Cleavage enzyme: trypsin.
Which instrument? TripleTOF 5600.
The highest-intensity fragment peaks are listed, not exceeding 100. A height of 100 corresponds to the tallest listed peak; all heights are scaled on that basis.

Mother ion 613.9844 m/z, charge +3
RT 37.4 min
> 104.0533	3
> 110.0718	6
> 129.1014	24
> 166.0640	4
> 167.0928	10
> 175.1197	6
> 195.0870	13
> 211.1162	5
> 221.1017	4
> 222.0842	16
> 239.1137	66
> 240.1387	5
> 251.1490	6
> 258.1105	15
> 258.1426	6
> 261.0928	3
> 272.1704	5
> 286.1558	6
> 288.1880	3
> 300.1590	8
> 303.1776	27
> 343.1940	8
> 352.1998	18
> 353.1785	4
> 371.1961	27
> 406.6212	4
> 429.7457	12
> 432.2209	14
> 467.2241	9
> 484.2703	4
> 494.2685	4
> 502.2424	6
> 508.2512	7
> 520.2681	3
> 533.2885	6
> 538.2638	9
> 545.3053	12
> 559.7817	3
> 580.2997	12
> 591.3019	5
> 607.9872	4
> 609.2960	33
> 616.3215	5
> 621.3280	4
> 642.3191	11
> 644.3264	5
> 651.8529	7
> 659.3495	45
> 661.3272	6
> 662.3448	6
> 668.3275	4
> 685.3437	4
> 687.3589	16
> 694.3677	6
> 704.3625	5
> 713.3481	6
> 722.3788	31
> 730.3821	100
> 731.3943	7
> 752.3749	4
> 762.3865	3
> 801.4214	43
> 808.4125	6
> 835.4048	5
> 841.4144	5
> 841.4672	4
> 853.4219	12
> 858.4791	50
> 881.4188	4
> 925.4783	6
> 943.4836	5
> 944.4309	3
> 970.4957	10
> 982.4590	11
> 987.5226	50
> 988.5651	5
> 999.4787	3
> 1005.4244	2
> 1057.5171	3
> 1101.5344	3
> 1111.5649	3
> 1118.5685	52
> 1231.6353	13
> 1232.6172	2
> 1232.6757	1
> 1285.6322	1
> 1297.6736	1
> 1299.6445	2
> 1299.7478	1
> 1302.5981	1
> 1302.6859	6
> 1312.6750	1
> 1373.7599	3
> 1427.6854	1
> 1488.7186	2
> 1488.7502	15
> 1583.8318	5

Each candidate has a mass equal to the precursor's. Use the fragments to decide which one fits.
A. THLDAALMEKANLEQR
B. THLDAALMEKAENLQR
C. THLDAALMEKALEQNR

It is A, THLDAALMEKANLEQR.

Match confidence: very strong, 99%
Matched peaks: 104.0533 immonium M; 110.0718 immonium H; 175.1197 y1+; 211.1162 a2+; 221.1017 b2-H2O+; 239.1137 b2+; 251.1490 int. HL; 258.1105 int. EQ; 258.1426 int. EK; 261.0928 int. ME; 286.1558 y2-NH3+; 303.1776 y2+; 352.1998 b3+; 429.7457 y7++; 432.2209 y3+; 467.2241 b4+; 494.2685 y8++; 538.2638 b5+; 545.3053 y4+; 559.7817 y9++; 580.2997 y15+++; 591.3019 b11++; 607.9872 p-H2O+++; 609.2960 b6+; 616.3215 y10++; 642.3191 y5-NH3+; 651.8529 y11++; 659.3495 y5+; 687.3589 y12++; 704.3625 b7-H2O+; 713.3481 y6-NH3+; 722.3788 b7+; 730.3821 y6+; 801.4214 y14++; 835.4048 b8-H2O+; 841.4672 y7-NH3+; 853.4219 b8+; 858.4791 y7+; 970.4957 y8-NH3+; 982.4590 b9+; 987.5226 y8+; 1101.5344 y9-NH3+; 1118.5685 y9+; 1231.6353 y10+; 1285.6322 y11-NH3+; 1302.6859 y11+; 1488.7502 y13+; 1583.8318 y14-H2O+